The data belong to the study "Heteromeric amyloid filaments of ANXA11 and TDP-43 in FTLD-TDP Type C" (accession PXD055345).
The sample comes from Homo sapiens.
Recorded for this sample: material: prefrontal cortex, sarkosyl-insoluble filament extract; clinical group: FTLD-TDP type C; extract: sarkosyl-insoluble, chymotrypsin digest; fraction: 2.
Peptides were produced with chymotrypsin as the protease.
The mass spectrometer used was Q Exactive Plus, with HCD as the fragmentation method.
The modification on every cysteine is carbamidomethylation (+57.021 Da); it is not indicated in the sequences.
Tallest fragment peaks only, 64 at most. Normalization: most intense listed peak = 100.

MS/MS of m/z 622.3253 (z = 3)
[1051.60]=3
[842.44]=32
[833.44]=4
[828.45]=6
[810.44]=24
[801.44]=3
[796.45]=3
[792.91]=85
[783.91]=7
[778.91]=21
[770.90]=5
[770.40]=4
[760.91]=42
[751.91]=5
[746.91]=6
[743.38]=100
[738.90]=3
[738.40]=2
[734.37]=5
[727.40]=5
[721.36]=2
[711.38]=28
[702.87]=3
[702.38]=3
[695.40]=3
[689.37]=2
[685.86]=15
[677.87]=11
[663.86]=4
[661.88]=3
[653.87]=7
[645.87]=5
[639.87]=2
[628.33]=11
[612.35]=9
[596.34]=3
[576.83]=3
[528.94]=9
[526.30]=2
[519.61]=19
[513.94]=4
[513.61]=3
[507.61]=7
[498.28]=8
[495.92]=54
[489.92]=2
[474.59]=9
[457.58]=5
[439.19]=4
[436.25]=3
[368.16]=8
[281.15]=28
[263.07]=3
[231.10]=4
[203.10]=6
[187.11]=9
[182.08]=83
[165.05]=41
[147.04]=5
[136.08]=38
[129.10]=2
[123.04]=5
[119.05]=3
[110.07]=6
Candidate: TEHAKRKTVTAM[+15.9949]DVVY
Posterior probability: 0.99
Formula: C80H133N23O26S
Share of listed intensity explained: 53%
Cleavages seen: 10 of 15
Source protein: Histone H4 (H4C1, P62805)
Marked peaks:
imm H	110.07
imm Y	136.08
y(1)	182.08
a(2)	203.10
b(2)	231.10
int. M[+15.9949]D	263.07
y(2)	281.15
b(3)	368.16
b(4)	439.19
b(9)^2+	526.30
b(10)^2+	576.83
b(11)^2+	612.35
b(12)^2+	685.86
b(13)-H2O^2+	734.37
b(13)^2+	743.38
b(14)-H2O^2+	783.91
b(14)^2+	792.91
b(15)-H2O^2+	833.44
b(15)^2+	842.44
b(9)	1051.60